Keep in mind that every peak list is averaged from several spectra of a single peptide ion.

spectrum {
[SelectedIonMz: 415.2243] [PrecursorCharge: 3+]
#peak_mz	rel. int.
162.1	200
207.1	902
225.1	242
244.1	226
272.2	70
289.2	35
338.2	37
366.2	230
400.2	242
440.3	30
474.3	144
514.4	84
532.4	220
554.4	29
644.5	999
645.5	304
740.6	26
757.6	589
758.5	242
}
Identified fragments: y3 = 474.3, y5 = 644.5, y6 = 757.6, b4(2+) = 244.1, y4-NH3 = 514.4, y6-NH3 = 740.6, a2 = 207.1, y5 isotope = 645.5, y6 isotope = 758.5
Rank 1: SFDHILGWLR
Confidence: 0.90
PTMs: none
Theoretical neutral mass: 1242.6509 Da
Bonds covered: 3 of 9

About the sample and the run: Sampled organism(s): Zea mays. Fragment ions were generated by HCD. Low-resolution MS/MS; allow 0.5 m/z on fragment masses.